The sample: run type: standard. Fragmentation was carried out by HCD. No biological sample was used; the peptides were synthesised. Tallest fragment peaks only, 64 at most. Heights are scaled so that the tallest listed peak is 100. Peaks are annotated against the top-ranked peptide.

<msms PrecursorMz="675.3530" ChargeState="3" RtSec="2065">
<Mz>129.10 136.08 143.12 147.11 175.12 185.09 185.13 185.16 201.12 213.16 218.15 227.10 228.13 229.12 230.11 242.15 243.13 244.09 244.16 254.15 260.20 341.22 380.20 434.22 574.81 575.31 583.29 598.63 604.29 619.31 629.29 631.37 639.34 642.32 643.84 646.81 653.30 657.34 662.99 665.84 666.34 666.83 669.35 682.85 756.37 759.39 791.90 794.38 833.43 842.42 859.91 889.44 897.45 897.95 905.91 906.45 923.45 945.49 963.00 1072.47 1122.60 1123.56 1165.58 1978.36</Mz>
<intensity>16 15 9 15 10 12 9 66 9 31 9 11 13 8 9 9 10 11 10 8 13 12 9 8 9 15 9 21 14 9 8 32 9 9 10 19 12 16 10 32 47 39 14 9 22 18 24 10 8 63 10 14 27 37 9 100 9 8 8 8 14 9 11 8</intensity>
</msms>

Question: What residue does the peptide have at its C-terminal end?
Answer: Residue: lysine (K).

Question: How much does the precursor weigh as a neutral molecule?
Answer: From (m/z − 1.00728) × 3 we get 2023.037 Da.

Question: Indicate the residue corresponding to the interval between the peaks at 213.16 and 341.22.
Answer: Taking the difference yields 128.06, in agreement with glutamine (Q), residue mass 128.06.

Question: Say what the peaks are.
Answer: y1-H2O 129.10, imm. Y 136.08, y1 147.11, a2 185.16, internal DI-CO 201.12, b2 213.16, internal DI 229.12, internal QT 230.11, internal IQ 242.15, b3 341.22, y7++ 380.20, y4 434.22, p-H2O+++ 669.35, y12++ 682.85, y13++ 756.37, y7 759.39, y14++ 791.90, y15++ 842.42, y16-H2O++ 897.45, y16-NH3++ 897.95, y16++ 906.45, y17++ 963.00

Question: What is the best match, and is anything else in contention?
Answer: VIQTAFQRASYPDITGEK
Estimated probability: 0.98

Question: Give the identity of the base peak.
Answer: The peak at m/z 906.45 belongs to y16++, i.e. the last 16 residues (QTAFQRASYPDITGEK), charge 2+.

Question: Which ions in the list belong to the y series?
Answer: y1, y4, y7, y12, y13, y14, y15, y16 and y17.

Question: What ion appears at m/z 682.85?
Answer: That peak, m/z 682.85, is y12++: the last 12 residues (QRASYPDITGEK), charge 2+.

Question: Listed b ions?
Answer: b2 and b3.